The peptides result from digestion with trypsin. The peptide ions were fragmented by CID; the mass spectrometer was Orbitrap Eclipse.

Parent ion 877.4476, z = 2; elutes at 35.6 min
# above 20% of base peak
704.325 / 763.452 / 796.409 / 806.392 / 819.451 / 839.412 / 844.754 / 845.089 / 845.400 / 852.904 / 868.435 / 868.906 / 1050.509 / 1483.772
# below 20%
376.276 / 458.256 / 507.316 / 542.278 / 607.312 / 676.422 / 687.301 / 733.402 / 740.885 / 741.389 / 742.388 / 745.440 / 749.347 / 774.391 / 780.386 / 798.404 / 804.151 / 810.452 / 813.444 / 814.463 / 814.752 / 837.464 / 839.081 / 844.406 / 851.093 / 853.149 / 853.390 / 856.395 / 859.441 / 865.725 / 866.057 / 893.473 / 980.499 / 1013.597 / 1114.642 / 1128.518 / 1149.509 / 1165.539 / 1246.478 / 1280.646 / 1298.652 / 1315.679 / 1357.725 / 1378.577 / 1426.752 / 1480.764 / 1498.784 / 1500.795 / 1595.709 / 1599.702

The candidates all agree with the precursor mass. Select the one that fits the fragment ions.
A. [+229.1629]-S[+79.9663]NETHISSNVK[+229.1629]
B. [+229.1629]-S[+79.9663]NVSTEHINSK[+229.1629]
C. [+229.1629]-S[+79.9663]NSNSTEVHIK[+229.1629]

The peptide is [+229.1629]-S[+79.9663]NETHISSNVK[+229.1629] (A).

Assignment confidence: firm, 99%
Fragment ions: 376.276 is y1; 542.278 is b3-H3PO4; 676.422 is y4; 745.440 is y5-H2O; 763.452 is y5; 780.386 is b5-H3PO4; 868.435 is prec-H2O++; 893.473 is b6-H3PO4; 980.499 is b7-H3PO4; 1013.597 is y7; 1114.642 is y8; 1280.646 is b10-H3PO4; 1357.725 is y10